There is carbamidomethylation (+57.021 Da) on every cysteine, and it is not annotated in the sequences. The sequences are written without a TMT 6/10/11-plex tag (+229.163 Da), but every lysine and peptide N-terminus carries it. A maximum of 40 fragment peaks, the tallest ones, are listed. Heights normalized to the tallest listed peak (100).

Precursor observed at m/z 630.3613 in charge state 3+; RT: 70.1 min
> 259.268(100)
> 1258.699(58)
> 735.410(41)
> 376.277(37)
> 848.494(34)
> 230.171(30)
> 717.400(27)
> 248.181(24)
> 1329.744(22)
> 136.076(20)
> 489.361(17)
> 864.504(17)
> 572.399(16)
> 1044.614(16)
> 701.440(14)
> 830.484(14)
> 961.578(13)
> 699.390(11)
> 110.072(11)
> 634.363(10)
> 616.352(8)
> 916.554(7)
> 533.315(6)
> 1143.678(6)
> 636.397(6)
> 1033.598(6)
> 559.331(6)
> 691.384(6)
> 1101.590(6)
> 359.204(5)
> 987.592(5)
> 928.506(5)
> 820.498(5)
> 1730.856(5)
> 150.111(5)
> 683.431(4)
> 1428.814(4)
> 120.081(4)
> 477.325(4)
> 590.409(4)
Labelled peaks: 136.076 (Y immonium); 230.171 (cleaved tag); 376.277 (y1); 489.361 (y2); 533.315 (b3); 572.399 (y3-CH4SO); 616.352 (b4-H2O); 634.363 (b4); 636.397 (y3); 701.440 (y4-CH4SO); 717.400 (b5-H2O); 735.410 (b5); 820.498 (a6); 830.484 (b6-H2O); 848.494 (b6); 864.504 (y5-CH4SO); 928.506 (y5); 961.578 (b7)
Suggested sequence: TTTTTLIYEM(ox)LK
Chance of being right: 0.99
Molecular formula: C79[13C]8H147N15[15N]2O26S
Calculated mass: 1888.0633 Da
Matched intensity: 50%
Bonds covered: 8 of 11
Protein: UDP-N-acetylmuramoylalanine--D-glutamate ligase (murD, Q03522)
Taxon: Bacillus subtilis
Observed mass: 1888.062 Da
Order not shown by the fragments: T1-T3, Y8-E9

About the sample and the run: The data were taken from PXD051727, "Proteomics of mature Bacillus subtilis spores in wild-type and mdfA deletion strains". The origin of the sample is Bacillus subtilis PY79. The sample: strain: PY79; material: mature spores; extract: high pH reversed-phase peptide fraction; fraction: 5. Digest: trypsin. The experiment used Orbitrap Fusion as its mass spectrometer.